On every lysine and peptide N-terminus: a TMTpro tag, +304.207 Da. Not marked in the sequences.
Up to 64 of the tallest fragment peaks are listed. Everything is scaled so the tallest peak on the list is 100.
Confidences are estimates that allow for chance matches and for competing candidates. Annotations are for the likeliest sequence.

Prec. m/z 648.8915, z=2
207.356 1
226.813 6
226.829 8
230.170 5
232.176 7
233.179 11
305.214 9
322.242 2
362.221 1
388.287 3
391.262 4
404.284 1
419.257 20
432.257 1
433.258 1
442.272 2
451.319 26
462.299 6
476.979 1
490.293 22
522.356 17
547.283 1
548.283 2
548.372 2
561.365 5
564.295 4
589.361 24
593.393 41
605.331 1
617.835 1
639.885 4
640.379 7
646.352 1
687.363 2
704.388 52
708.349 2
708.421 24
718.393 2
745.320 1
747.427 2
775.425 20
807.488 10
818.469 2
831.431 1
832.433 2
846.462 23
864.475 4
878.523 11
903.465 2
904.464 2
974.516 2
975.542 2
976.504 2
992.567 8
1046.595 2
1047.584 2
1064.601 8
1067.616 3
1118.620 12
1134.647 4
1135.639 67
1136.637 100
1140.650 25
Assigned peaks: tag ion at 305.214, a1 at 391.262, b1 at 419.257, y1 at 451.319, a2 at 462.299, b2 at 490.293, y2 at 522.356, a3 at 561.365, b3 at 589.361, y3 at 593.393, precursor-H2O++ at 639.885, precursor-NH3++ at 640.379, b4-NH3 at 687.363, b4 at 704.388, y4 at 708.421, a5 at 747.427, b5 at 775.425, y5 at 807.488, a6 at 818.469, b6 at 846.462, y6 at 878.523
Top hit: NAVDAAK
Match confidence: 0.99
Modifications: only the fixed ones
Formula: C44[13C]14H99N11[15N]4O17
Explained intensity: 51%
Backbone bonds with an ion: 6 of 6
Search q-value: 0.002
Neutral mass: 1295.768 Da
Order not shown by the fragments: none

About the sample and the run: Proteolytic enzyme: trypsin. Measured on Orbitrap Fusion Lumos.